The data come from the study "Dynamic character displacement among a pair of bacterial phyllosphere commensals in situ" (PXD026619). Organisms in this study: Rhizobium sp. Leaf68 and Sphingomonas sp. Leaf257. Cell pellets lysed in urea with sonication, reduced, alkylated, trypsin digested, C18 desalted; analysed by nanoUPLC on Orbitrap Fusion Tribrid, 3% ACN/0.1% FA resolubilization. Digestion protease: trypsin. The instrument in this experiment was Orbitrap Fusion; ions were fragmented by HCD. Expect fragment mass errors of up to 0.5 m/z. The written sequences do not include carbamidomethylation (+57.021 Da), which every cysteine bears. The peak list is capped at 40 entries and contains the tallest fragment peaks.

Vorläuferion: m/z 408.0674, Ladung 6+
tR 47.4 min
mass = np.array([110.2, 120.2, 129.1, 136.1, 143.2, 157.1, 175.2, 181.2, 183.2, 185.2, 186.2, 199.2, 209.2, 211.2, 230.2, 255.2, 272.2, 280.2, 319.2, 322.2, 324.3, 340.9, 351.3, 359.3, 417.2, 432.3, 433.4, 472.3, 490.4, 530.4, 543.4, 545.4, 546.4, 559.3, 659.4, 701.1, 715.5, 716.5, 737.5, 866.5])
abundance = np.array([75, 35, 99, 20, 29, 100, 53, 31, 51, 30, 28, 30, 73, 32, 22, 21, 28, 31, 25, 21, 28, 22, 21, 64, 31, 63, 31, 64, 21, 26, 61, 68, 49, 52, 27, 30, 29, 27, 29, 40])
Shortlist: {"ALAHAAGKPLIAVNHLEGHALSPR": "very likely, 90%"}
Calculated mass: 2442.3608 Da; Precursor error: -0.0 ppm; Intensity explained: 39%; Bonds covered: 11 of 23; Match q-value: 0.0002; Observed mass: 2442.361 Da; Order not fixed by the main ion series: A1-L2, A3-I11, A12-H15
Annotation:
imm(H): 110.2
y1-H2O or a2: 157.1
y1: 175.2
b2: 185.2
y2-NH3: 255.2
y2: 272.2
y6++: 340.9
y3: 359.3
y4: 472.3
y9++: 490.4
y5: 543.4
y13++: 701.1
y7: 737.5
y8: 866.5